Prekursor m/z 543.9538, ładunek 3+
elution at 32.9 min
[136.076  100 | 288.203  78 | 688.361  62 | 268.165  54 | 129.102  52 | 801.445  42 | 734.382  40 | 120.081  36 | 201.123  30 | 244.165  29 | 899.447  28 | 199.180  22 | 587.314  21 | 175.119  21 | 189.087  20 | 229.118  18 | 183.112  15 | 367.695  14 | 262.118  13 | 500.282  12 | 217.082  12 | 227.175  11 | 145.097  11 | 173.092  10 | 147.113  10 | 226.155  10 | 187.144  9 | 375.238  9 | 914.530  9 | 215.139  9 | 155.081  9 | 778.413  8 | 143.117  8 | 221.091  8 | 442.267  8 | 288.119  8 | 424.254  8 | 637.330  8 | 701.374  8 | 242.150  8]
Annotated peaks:
147.11 → y1 +K
244.17 → y2 +P
442.27 → y4 +PT
899.45 → y9
701.37 → y14^2
229.12 → b2 +ID
129.10 → y1-H2O
226.16 → y2-H2O
424.25 → y4-H2O
201.12 → a2
120.08 → imm F
Best hit: IDFGGLKPSGSEPTPK (90%)
Modified residues: none | Molecular formula: C73H116N18O24 | Calculated mass: 1628.8410 Da | Protein: Electrogenic aspartate/glutamate antiporter SLC25A12, mitochondrial (Slc25a12, Q8BH59) | Location: 607-622 | Species: Mus musculus | Precursor neutral mass: 1628.840 Da | Order not shown by the fragments: I1-D2, F3-K7, P8-E12, P13-T14

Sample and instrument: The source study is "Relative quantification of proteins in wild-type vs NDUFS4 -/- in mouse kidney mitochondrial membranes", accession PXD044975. Sample origin: Mus musculus. For digestion, trypsin was used. Recorded with HCD fragmentation (instrument: Q Exactive HF).